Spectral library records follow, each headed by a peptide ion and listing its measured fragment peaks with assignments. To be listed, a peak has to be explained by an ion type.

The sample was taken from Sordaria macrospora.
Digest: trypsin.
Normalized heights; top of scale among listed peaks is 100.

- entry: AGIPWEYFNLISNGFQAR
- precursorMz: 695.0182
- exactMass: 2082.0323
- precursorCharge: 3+
#mz	I	assignment
779.377	100	y7
892.460	23	y8
692.345	18	y6
578.304	15	y5
413.181	14	internal-PWE
837.357	13	internal-PWEYFN
762.351	12	y7-NH3
284.138	11	internal-PW
576.244	9	internal-PWEY
1078.489	8	b9
875.433	6	y8-NH3
723.311	6	internal-PWEYF
256.144	6	internal-PW-CO
1191.591	4	b10
1005.541	4	y9
521.279	4	y4
175.119	4	y1
1061.469	4	b9-NH3
374.216	4	y3
246.156	3	y2
262.118	3	internal-FN
1119.578	3	y10
1266.642	2	y11
425.182	2	internal-YFN
761.362	2	y7-H2O
242.150	2	b3
654.320	1	b6
357.188	1	y3-NH3
817.390	1	b7
1558.781	1	y13
675.315	1	y6-NH3
Reliability: almost certain